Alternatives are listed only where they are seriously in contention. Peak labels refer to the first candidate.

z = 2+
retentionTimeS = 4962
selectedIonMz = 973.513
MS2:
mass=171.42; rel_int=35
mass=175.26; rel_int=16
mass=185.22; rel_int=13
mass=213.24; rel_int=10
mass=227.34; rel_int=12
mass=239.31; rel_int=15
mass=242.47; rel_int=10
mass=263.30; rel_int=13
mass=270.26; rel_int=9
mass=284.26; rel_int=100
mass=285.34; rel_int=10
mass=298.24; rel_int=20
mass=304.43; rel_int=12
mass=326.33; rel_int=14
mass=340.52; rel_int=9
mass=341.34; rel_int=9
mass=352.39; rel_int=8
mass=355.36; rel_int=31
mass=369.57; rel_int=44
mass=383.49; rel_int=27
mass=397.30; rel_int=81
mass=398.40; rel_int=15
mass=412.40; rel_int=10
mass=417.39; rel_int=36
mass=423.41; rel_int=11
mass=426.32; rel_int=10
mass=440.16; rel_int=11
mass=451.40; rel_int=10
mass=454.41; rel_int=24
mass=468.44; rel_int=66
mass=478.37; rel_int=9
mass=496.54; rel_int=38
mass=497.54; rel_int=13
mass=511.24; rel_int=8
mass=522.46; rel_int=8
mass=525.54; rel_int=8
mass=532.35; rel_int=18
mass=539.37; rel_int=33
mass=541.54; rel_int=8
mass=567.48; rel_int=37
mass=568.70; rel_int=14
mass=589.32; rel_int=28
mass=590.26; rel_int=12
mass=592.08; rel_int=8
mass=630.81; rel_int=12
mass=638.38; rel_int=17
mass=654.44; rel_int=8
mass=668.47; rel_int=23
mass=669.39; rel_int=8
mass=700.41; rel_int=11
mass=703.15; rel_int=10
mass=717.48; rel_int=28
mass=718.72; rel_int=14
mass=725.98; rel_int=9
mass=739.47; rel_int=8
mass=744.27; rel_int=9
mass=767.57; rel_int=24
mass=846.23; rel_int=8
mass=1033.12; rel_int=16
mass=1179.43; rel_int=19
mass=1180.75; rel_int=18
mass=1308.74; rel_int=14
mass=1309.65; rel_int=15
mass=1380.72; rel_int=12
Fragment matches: y1 +R 175.26, y2 +E 304.43, y3 +L 417.39, y4 +D 532.35, y5 +G 589.32, y6 +Q 717.48, y7 +E 846.23, y9 +FW 1179.43, y10 +E 1308.74, y12^2 +AA 725.98, b2 +VA 171.42, b3 +L 284.26, b4 +L 397.30, b5 +V 496.54, b6 +A 567.48, b7 +A 638.38, b8 +E 767.57, y6-NH3 700.41, b5-H2O 478.37, a5 468.44, a8 739.47, b4 M+1 398.40, b5 M+1 497.54, y5 M+1 590.26
First choice: VALLVAAEFWEQGDLER
Confidence in the match: very likely
Runners-up: nothing close
Mods: none
Calculated mass: 1944.9945 Da
Intensity explained: 54%
Precursor neutral mass: 1945.011 Da
Order not fixed by the main ion series: V1-A2, F9-W10

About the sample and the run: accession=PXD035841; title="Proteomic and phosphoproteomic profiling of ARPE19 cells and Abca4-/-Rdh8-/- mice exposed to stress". Species in the dataset: Homo sapiens and Mus musculus. Experimental condition: genotype: Abca4-/-Rdh8-/- double knockout; material: retina. Protein cleavage by trypsin. How were the spectra acquired? On Orbitrap Fusion Lumos, using HCD. Low-resolution MS/MS; allow 0.5 m/z on fragment masses.